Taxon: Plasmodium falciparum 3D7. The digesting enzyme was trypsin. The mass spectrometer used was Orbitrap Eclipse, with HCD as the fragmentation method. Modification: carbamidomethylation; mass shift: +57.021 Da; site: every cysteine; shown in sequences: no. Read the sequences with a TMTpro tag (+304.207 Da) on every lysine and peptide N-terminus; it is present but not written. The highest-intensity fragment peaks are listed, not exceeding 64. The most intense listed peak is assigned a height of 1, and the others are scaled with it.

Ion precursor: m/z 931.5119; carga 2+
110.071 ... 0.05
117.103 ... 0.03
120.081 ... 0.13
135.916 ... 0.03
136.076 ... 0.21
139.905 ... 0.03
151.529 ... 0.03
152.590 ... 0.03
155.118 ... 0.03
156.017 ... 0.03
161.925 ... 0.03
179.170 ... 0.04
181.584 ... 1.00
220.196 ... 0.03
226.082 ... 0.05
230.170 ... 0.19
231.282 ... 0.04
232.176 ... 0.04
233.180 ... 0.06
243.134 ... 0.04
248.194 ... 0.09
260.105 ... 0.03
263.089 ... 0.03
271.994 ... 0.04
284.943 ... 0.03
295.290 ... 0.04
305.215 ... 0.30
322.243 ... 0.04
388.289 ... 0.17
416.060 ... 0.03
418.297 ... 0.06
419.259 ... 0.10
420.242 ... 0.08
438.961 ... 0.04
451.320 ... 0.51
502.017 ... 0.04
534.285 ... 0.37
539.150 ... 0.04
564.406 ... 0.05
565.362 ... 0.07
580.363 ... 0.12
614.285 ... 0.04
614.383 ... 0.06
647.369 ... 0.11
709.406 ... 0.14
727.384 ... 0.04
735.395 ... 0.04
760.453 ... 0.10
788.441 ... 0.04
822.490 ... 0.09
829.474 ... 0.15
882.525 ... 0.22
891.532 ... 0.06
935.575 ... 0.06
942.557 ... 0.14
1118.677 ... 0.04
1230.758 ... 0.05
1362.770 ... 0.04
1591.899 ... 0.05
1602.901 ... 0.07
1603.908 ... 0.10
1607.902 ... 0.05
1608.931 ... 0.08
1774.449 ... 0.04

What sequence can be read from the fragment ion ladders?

With m/z 931.5119 and charge 2+, the precursor has a neutral mass of 1861.009 Da.

y ions read from the C-terminal end; the starting point is water plus a proton (19.018):
y1 451.320: +432.302 = K(+304.21)
y2 580.363: +129.043 = E
y3 709.406: +129.043 = E
y4 822.490: +113.084 = L/I
y5 935.575: +113.085 = L/I
How far from the last y ion to MH+? 926.44 = a stretch of undetermined residues

From the N-terminus, the b series, with one proton (1.007) as its origin:
b1 419.259: +418.252 = N with the terminal +304.21
b2 534.285: +115.026 = D
b3 647.369: +113.084 = L/I
b4 760.453: +113.084 = L/I

b 760.453 plus y 935.575 differs from the neutral mass plus two protons by 167.00 = S(+79.97)

So the match is NDLLS(ph)IIEEK, and its mass works out to 1861.009 Da. Caveat: nothing in these steps tells L from I.

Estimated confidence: confident
Annotation:
mz,ion
305.22,intact tag
419.26,b1
451.32,y1
534.29,b2
580.36,y2
647.37,b3
709.41,y3
760.45,b4
822.49,y4
829.47,b5-H3PO4
882.53,p-H3PO4 2+
935.58,y5
942.56,b6-H3PO4
1230.76,y8-H3PO4